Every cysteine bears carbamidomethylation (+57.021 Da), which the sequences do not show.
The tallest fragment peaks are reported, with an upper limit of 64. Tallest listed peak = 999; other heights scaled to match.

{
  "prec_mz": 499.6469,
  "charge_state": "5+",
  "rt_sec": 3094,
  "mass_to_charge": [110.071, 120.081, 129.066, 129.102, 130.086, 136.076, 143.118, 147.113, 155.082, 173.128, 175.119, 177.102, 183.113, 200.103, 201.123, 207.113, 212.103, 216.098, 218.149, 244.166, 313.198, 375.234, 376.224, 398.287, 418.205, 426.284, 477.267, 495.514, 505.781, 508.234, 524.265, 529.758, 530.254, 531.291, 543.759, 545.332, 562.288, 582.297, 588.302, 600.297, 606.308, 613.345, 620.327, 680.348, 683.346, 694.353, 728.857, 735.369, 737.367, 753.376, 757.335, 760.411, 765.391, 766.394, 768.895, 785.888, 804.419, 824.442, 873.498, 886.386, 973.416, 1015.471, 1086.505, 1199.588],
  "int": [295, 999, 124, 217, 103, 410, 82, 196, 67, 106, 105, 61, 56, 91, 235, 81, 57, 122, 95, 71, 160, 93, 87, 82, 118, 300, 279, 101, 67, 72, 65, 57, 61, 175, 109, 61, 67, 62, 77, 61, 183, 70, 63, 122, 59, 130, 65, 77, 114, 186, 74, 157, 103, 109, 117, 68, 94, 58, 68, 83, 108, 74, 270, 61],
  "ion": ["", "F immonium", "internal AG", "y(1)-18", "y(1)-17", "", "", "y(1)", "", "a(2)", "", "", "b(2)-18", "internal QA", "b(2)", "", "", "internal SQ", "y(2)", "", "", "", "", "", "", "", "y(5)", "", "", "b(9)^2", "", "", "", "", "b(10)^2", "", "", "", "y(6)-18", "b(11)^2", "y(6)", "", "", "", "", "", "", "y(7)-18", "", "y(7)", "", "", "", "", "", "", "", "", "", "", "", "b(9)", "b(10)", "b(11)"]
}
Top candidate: LSELDDRADALQAGASQFETSAAK
Assignment confidence: good, 90%
Molecular formula: C104H168N30O41
Precursor mass error: -0.1 ppm
Bond coverage: 9 of 23
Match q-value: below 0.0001
Precursor neutral mass: 2493.198 Da
Order taken from the database: L1-S2, E3-D9, Q12-Q17, T20-A22

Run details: The study's record names Homo sapiens and Mus musculus. Peptides were generated by digestion with trypsin. Ions fragmented via HCD.